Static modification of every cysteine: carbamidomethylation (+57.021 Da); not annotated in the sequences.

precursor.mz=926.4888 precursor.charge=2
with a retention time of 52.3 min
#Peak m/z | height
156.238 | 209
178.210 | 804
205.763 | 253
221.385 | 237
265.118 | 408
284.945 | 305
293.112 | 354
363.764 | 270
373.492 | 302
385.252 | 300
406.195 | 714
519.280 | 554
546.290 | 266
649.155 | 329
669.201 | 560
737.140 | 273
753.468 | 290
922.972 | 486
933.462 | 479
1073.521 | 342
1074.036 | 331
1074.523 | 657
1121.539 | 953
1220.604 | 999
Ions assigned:
m/z 1220.604: y12
m/z 1121.539: y11
m/z 406.195: b3
m/z 519.280: b4
m/z 933.462: y9
m/z 265.118: a2
m/z 293.112: b2
m/z 385.252: y3
Candidate: EYLLIVSTSSSESALPR (confidence 90%)
Mods: none; Precursor mass error: +0.3 ppm; Cleavages seen: 7 of 16; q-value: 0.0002; Protein: Aerobic C4-dicarboxylate transport protein (MSMEG_5302, A0R310); Location: 273-289; Protein's organism: Mycolicibacterium smegmatis; Neutral mass: 1850.963 Da; Order not shown by the fragments: E1-Y2, S7-T8, S9-A14, L15-R17

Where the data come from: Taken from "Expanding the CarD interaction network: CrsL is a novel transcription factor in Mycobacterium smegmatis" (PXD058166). The biological material was derived from Mycolicibacterium smegmatis. Protease used: trypsin. Fragmentation was carried out by HCD, with Orbitrap Fusion Lumos as the instrument.